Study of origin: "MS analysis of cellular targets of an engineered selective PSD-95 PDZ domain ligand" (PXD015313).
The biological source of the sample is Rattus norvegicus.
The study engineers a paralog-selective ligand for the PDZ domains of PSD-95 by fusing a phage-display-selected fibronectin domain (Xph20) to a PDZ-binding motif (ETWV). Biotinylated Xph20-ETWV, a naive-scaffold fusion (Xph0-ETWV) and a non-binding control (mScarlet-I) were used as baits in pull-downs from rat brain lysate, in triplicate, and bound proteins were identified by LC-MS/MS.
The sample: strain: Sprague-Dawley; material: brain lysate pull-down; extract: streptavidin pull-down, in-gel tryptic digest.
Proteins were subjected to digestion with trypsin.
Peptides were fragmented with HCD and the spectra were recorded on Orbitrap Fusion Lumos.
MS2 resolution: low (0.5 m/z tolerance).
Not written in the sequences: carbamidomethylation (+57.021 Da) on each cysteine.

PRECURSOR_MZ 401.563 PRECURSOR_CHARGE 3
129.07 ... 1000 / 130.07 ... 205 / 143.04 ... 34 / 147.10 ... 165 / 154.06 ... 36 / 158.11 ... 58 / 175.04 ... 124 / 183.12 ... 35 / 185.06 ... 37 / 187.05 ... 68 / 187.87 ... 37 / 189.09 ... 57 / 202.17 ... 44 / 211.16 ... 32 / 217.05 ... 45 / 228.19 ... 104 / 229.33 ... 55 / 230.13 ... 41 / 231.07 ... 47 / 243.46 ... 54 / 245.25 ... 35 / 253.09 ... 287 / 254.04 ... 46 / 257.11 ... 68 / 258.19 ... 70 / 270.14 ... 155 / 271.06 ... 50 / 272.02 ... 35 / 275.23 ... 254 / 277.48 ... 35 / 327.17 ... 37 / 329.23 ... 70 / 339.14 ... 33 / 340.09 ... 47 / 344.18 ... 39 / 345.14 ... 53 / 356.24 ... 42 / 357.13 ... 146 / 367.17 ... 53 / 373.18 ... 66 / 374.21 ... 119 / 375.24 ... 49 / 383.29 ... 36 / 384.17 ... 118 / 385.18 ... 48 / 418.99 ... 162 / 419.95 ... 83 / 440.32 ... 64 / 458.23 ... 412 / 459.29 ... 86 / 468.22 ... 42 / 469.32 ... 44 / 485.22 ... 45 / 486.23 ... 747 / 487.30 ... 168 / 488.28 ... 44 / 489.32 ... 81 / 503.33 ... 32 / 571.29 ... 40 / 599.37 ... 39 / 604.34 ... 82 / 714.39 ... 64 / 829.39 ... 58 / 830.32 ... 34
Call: LRSEIDS(+27.99)VKK
P(correct): 0.90
Other possibilities: n/a
Mods: formylation on S7
Elemental formula: C51H91N15O18
Monoisotopic mass: 1201.6667 Da
Intensity explained: 61%
Backbone bonds with an ion: 8 of 9
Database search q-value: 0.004
Measured neutral mass: 1201.667 Da
Peak annotations:
m/z 129.07: y1-H2O
m/z 147.10: y1
m/z 253.09: b2-NH3
m/z 258.19: y2-NH3
m/z 270.14: b2
m/z 275.23: y2
m/z 329.23: a3
m/z 356.24: y3-H2O
m/z 357.13: b3
m/z 374.21: y3
m/z 458.23: a4 or y8-H2O²⁺
m/z 468.22: b4-H2O
m/z 486.23: b4
m/z 487.30: b4+i
m/z 489.32: y4
m/z 599.37: b5
m/z 604.34: y5
m/z 714.39: b6
m/z 829.39: b7
m/z 830.32: b7+i